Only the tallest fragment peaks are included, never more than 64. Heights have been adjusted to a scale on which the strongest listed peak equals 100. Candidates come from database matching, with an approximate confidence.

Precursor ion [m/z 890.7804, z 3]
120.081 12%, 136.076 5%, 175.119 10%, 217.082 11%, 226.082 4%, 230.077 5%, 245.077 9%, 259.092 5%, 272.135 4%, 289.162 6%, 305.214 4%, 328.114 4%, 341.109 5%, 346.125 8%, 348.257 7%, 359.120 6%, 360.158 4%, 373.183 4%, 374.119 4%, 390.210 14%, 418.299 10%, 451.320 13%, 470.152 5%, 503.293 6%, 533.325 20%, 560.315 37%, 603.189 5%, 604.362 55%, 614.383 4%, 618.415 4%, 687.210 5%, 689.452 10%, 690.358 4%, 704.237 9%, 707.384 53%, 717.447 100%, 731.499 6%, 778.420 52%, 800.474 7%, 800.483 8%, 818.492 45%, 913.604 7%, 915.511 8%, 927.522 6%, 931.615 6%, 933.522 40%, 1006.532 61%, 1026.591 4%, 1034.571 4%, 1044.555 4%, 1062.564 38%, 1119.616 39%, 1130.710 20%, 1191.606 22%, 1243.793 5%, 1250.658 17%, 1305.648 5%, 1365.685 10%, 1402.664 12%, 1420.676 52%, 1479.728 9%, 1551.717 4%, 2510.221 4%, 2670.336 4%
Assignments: 175.12 y1 +R, 289.16 y2 +N, 390.21 y3 +T, 503.29 y4 +L, 560.32 y5 +G, 707.38 y6 +F, 778.42 y7 +A, 1006.53 y9 +DL, 1119.62 y10 +L, 1250.66 y11 +M, 1365.69 y12 +D, 1479.73 y13 +N, 418.30 b1 +(+304.21)-L, 533.33 b2 +D, 604.36 b3 +A, 717.45 b4 +I, 818.49 b5 +T, 933.52 b6 +D, 1062.56 b7 +E, 1191.61 b8 +E, 1305.65 b9 +N, 1420.68 b10 +D, 1551.72 b11 +M, 272.14 y2-NH3, 373.18 y3-NH3, 690.36 y6-NH3, 800.48 b5-H2O, 915.51 b6-H2O, 1044.56 b7-H2O, 1402.66 b10-H2O, 689.45 a4, 1034.57 a7, 2670.34 precursor, 217.08 TD internal, 230.08 ND internal, 245.08 DE internal, 259.09 EE internal, 328.11 TDE-H2O internal, 341.11 END-H2O internal, 346.13 TDE internal, 359.12 END internal, 360.16 DML internal, 374.12 DEE internal, 120.08 imm F, 305.21 tag ion
Plausible peptides:
  (+304.21)-LDAITDEENDMLDLAFGLTNR (confidence 0.99)
Modified residues: a TMTpro tag on the N-terminus
Precursor error: +0.5 ppm
Share of listed intensity explained: 87%
Bond coverage: 19 of 20
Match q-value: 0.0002
Source protein: Adrenodoxin, mitochondrial (Fdx1, P24483)

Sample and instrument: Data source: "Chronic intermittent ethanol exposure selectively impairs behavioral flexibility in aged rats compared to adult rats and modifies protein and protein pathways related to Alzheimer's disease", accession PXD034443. Sample source (organism): Rattus norvegicus. Recorded for this sample: material: hippocampus; time: aged (70 weeks old at start); tmt mix: ethanol gavage and water gavage rats; fraction: 21. The protease used was trypsin. Instrument of acquisition: Q Exactive HF.